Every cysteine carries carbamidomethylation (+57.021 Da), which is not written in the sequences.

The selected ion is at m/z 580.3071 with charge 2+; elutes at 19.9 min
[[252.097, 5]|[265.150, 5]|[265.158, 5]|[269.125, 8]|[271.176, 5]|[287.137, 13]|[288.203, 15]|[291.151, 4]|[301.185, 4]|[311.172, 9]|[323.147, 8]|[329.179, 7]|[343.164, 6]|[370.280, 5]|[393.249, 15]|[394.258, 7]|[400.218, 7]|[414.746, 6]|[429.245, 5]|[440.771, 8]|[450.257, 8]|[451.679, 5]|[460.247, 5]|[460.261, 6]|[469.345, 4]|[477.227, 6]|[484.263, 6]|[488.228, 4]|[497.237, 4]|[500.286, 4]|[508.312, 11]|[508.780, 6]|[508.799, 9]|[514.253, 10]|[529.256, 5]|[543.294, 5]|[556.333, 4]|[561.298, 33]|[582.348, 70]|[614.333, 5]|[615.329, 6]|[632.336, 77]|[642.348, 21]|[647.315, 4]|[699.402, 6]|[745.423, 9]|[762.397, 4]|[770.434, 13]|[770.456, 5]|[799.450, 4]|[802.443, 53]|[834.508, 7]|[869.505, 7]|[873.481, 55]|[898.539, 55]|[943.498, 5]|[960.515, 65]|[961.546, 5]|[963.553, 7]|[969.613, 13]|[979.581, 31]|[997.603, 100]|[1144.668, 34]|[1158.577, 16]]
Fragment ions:
288.203 → y2 +LR
460.247 → y4 +GD
561.298 → y5 +T
632.336 → y6 +A
745.423 → y7 +I
802.443 → y8 +G
873.481 → y9 +A
960.515 → y10 +S
287.137 → b3 +AQS
271.176 → y2-NH3
543.294 → y5-H2O
614.333 → y6-H2O
943.498 → y10-NH3
269.125 → b3-H2O
Ranked matches:
- AQSAGIATGDLR - almost certain, 99%
Mods: none
Molecular formula: C47H82N16O18
Monoisotopic mass: 1158.5993 Da
Intensity explained: 37%
Source protein: UDP-N-acetylmuramoylalanine--D-glutamate ligase (murD, Q57C76)
Position in protein: 48-59
Measured neutral mass: 1158.600 Da
Residues whose order the peaks leave open: A1-Q2, G9-D10, L11-R12

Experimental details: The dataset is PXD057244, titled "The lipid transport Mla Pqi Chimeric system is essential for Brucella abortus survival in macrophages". Organism(s): Brucella abortus. Sample details: material: cell lysate; extract: Strep-tag affinity pull-down of MpcA (MagStrep XT beads). The proteins underwent trypsin digestion. Spectra from timsTOF Pro.